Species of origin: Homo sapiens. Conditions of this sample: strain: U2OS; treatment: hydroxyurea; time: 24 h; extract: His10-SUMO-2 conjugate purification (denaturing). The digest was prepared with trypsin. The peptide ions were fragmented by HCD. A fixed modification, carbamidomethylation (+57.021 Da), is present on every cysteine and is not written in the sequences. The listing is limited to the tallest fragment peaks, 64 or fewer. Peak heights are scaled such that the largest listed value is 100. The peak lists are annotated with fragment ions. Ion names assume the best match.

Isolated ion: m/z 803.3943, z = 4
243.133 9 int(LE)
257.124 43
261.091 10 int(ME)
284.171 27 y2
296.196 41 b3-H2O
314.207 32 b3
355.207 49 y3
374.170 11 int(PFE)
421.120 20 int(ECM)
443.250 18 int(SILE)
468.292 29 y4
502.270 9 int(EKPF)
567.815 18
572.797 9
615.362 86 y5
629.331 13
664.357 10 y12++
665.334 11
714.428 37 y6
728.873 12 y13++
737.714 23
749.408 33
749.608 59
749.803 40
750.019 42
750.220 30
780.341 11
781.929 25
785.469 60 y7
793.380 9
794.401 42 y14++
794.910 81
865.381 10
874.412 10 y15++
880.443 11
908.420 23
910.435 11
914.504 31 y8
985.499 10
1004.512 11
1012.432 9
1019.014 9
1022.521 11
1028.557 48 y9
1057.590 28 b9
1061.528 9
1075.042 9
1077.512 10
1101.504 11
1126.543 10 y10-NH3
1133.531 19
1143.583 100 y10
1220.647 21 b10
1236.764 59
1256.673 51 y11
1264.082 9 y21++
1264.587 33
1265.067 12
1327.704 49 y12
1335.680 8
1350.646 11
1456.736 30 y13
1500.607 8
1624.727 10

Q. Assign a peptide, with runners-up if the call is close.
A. ISILEKPFEYNECMEALDNEAVFIAHK
Conf.: very high
Also possible: none in contention